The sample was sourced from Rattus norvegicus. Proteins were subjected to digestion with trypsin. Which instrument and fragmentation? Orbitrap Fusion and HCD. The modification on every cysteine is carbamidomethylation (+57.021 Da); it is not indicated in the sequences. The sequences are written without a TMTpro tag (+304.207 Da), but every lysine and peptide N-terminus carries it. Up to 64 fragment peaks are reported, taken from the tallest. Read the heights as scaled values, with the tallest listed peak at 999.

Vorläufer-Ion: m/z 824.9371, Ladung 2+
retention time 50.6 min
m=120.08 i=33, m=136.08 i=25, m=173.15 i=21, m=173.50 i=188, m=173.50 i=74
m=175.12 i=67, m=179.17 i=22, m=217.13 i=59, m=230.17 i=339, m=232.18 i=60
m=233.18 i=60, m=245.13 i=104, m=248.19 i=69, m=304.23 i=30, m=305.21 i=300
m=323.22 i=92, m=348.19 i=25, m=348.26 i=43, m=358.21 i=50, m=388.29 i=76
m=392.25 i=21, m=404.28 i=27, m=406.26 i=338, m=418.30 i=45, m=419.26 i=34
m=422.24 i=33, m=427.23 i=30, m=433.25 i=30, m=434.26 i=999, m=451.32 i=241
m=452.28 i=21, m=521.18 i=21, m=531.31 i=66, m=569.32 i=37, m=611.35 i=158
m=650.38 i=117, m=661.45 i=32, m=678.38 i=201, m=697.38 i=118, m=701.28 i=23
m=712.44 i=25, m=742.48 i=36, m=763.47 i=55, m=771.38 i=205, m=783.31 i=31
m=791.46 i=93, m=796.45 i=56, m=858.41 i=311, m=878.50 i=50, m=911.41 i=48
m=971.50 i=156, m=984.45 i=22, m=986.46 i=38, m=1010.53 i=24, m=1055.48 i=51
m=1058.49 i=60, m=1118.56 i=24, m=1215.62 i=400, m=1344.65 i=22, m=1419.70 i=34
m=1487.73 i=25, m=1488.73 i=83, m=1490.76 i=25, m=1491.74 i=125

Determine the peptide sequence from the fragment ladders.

The precursor ion (m/z 824.9371, charge 2+) has a neutral mass of 1647.860 Da.

From the C-terminus, the y series, with water plus one proton (19.018) as its origin:
y1 451.32: +432.30 = K(+304.21)
y2 611.35: +160.03 = C(+57.02)
y3 771.38: +160.03 = C(+57.02)
y4 858.41: +87.03 = S
y5 971.50: +113.09 = L/I
y6 1118.56: +147.06 = F
y7 1215.62: +97.06 = P
Going from the last y ion to the whole peptide (MH+): 433.25 = E with the terminal +304.21

b series from the N-terminal end, starting value H+ (1.007):
b1 434.26: +433.25 = E with the terminal +304.21
b2 531.31: +97.05 = P
b3 678.38: +147.07 = F
b4 791.46: +113.08 = L/I
b5 878.50: +87.04 = S
Last b ion to whole peptide (MH+, less water): 752.36 = unidentified residues

The match is EPFLSCCK (calculated mass 1647.861 Da). The ladders do not distinguish L from I.

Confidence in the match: 0.99
Explained peaks:
m/z 434.26: b1+
m/z 1215.62: y7+
m/z 406.26: a1+
m/z 858.41: y4+
m/z 305.21: cleaved tag
m/z 451.32: y1+
m/z 771.38: y3+
m/z 678.38: b3+
m/z 611.35: y2+
m/z 971.50: y5+
m/z 650.38: a3+
m/z 245.13: int. PF
m/z 791.46: b4+
m/z 531.31: b2+
m/z 217.13: int. PF-CO
m/z 763.47: a4+
m/z 878.50: b5+
m/z 358.21: int. PFL
m/z 120.08: imm F
m/z 348.19: int. FLS
m/z 1118.56: y6+
m/z 521.18: int. LSCC